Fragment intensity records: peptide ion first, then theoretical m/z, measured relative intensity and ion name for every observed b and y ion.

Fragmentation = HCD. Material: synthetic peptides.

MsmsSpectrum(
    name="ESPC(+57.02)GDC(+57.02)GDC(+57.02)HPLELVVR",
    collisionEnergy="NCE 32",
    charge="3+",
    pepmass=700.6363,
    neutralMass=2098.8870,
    ions={175.12: (121, "y1"), 217.08: (55, "b2"), 274.19: (44, "y2"), 373.26: (22, "y3"), 413.26: (132, "y7^2"), 481.79: (44, "y8^2"), 486.34: (110, "y4"), 561.81: (154, "y9^2"), 615.38: (132, "y5"), 647.83: (110, "y11^2"), 727.85: (329, "y12^2"), 728.47: (77, "y6"), 785.36: (99, "y13^2"), 813.87: (669, "y14^2"), 825.52: (999, "y7"), 893.89: (571, "y15^2"), 942.41: (296, "y16^2"), 962.58: (110, "y8"), 1122.61: (66, "y9"), 1237.64: (22, "y10"), 1294.66: (55, "y11")}
)

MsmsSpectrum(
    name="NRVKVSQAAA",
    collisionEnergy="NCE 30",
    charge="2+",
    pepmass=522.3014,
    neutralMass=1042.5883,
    ions={161.09: (140, "y2"), 232.13: (90, "y3"), 271.15: (160, "b2"), 342.71: (30, "b6^2"), 360.19: (30, "y4"), 370.22: (240, "b3"), 406.74: (120, "b7^2"), 442.26: (689, "b8^2"), 447.22: (70, "y5"), 477.78: (999, "b9^2"), 498.31: (190, "b4"), 546.29: (20, "y6"), 597.38: (320, "b5"), 684.42: (110, "b6"), 773.45: (30, "y8"), 812.47: (160, "b7"), 883.51: (120, "b8")}
)

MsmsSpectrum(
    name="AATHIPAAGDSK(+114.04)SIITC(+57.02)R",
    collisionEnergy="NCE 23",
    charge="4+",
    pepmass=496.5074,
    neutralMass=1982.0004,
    ions={143.08: (40, "b2"), 175.12: (20, "y1"), 218.60: (50, "y3^2"), 247.64: (20, "b5^2"), 275.14: (180, "y4^2"), 296.17: (70, "b6^2"), 331.68: (140, "b7^2"), 335.15: (100, "y2"), 367.20: (150, "b8^2"), 381.19: (80, "b4"), 395.71: (40, "b9^2"), 417.54: (10, "y10^3"), 436.20: (999, "y3"), 441.22: (50, "y11^3"), 453.23: (70, "b10^2"), 478.92: (20, "b14^3"), 494.27: (370, "b5"), 496.27: (490, "y7^2"), 497.25: (250, "y13^3"), 539.79: (140, "y8^2"), 549.28: (749, "y4"), 550.29: (160, "b16^3"), 591.32: (90, "b6"), 597.30: (100, "y9^2"), 614.32: (170, "y16^3"), 617.81: (60, "b12^2"), 625.81: (440, "y10^2"), 637.99: (90, "y17^3"), 661.33: (579, "y11^2"), 662.37: (490, "y5"), 696.85: (90, "y12^2"), 717.87: (430, "b14^2"), 733.40: (140, "b8"), 745.38: (130, "y13^2"), 749.40: (150, "y6"), 774.41: (50, "b15^2"), 790.42: (30, "b9"), 905.45: (40, "b10"), 992.48: (30, "b11")}
)

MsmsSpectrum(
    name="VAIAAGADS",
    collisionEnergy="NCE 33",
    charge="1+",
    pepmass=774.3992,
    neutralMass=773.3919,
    ions={171.11: (250, "b2"), 221.08: (283, "y2"), 284.20: (999, "b3"), 349.14: (233, "y4"), 355.23: (932, "b4"), 420.17: (882, "y5"), 426.27: (616, "b5"), 483.29: (782, "b6"), 491.21: (716, "y6"), 554.33: (466, "b7"), 604.29: (333, "y7"), 669.36: (666, "b8")}
)

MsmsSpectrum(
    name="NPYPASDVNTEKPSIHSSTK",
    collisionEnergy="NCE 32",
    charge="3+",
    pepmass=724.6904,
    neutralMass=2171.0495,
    ions={147.11: (40, "y1"), 212.10: (130, "b2"), 248.16: (20, "y2"), 335.19: (50, "y3"), 375.17: (300, "b3"), 422.22: (110, "y4"), 428.73: (20, "y8^2"), 472.22: (10, "b4"), 492.78: (20, "y9^2"), 559.28: (80, "y5"), 664.84: (40, "y12^2"), 707.34: (40, "b13^2"), 714.38: (70, "y13^2"), 759.40: (30, "y7"), 771.89: (30, "y14^2"), 815.41: (160, "y15^2"), 850.93: (170, "y16^2"), 856.45: (400, "y8"), 899.45: (999, "y17^2"), 980.98: (140, "y18^2"), 984.55: (60, "y9"), 1113.59: (40, "y10"), 1214.64: (50, "y11"), 1328.68: (90, "y12"), 1427.75: (10, "y13")}
)

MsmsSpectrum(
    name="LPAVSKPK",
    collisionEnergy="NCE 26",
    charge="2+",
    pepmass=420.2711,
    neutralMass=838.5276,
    ions={211.14: (70, "b2"), 244.17: (20, "y2"), 282.18: (30, "b3"), 315.20: (20, "y6^2"), 363.73: (999, "y7^2"), 381.25: (10, "b4"), 459.29: (60, "y4"), 558.36: (70, "y5"), 629.40: (210, "y6"), 726.45: (100, "y7")}
)

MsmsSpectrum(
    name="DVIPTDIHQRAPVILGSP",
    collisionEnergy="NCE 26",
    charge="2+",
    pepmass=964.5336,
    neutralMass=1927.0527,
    ions={116.07: (59, "y1"), 203.10: (59, "y2"), 215.10: (235, "b2"), 328.19: (88, "b3"), 373.21: (29, "y4"), 486.29: (59, "y5"), 623.83: (88, "b11^2"), 641.31: (29, "b6"), 672.36: (59, "b12^2"), 682.41: (29, "y7"), 721.89: (411, "b13^2"), 754.40: (29, "b7"), 778.43: (646, "b14^2"), 800.94: (940, "y15^2"), 834.98: (558, "b15^2"), 857.49: (118, "y16^2"), 863.49: (353, "b16^2"), 891.46: (59, "b8"), 907.00: (999, "b17^2"), 909.55: (88, "y9"), 1019.52: (29, "b9"), 1037.61: (59, "y10"), 1174.67: (88, "y11"), 1246.65: (118, "b11"), 1287.75: (29, "y12"), 1442.78: (29, "b13"), 1600.88: (59, "y15")}
)

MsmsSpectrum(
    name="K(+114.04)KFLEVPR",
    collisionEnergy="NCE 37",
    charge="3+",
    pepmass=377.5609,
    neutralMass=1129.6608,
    ions={136.59: (60, "y2^2"), 175.12: (420, "y1"), 186.12: (10, "y3^2"), 272.17: (999, "y2"), 316.20: (10, "b4^2"), 371.24: (509, "y3"), 444.77: (20, "y7^2"), 500.28: (519, "y4"), 518.31: (40, "b3"), 613.37: (240, "y5"), 760.44: (370, "y6"), 888.53: (100, "y7")}
)

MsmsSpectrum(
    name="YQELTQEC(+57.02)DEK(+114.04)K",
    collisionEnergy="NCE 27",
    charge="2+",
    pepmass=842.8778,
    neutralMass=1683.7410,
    ions={147.11: (90, "y1"), 292.13: (889, "b2"), 389.25: (200, "y2"), 421.17: (809, "b3"), 518.29: (120, "y3"), 525.73: (10, "y7^2"), 534.26: (210, "b4"), 576.25: (70, "y8^2"), 632.80: (40, "y9^2"), 633.32: (120, "y4"), 635.30: (90, "b5"), 697.32: (170, "y10^2"), 761.35: (120, "y11^2"), 763.36: (40, "b6"), 769.83: (20, "b11^2"), 793.35: (340, "y5"), 892.40: (60, "b7"), 922.39: (470, "y6"), 1050.45: (420, "y7"), 1052.44: (20, "b8"), 1151.50: (999, "y8"), 1167.46: (20, "b9"), 1264.58: (490, "y9"), 1296.50: (30, "b10"), 1393.63: (709, "y10"), 1538.64: (50, "b11")}
)

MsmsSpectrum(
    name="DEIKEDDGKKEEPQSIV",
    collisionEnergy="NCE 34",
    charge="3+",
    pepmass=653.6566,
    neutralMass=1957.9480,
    ions={118.09: (290, "y1"), 231.17: (270, "y2"), 245.08: (999, "b2"), 318.20: (20, "y3"), 358.16: (140, "b3"), 486.26: (60, "b4"), 543.31: (30, "y5"), 579.79: (20, "b10^2"), 615.30: (120, "b5"), 644.31: (50, "b11^2"), 708.83: (170, "b12^2"), 730.33: (130, "b6"), 757.35: (60, "b13^2"), 801.40: (20, "y7"), 821.38: (70, "b14^2"), 845.35: (160, "b7"), 864.90: (180, "b15^2"), 902.37: (20, "b8"), 921.44: (10, "b16^2"), 1030.47: (30, "b9")}
)

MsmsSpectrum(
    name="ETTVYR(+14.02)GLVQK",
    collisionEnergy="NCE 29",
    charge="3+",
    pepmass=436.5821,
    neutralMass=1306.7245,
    ions={147.11: (130, "y1"), 231.10: (30, "b2"), 275.17: (60, "y2"), 357.73: (80, "y6^2"), 374.24: (30, "y3"), 439.27: (999, "y7^2"), 488.80: (470, "y8^2"), 539.32: (420, "y9^2"), 544.35: (40, "y5"), 589.85: (60, "y10^2"), 877.53: (30, "y7")}
)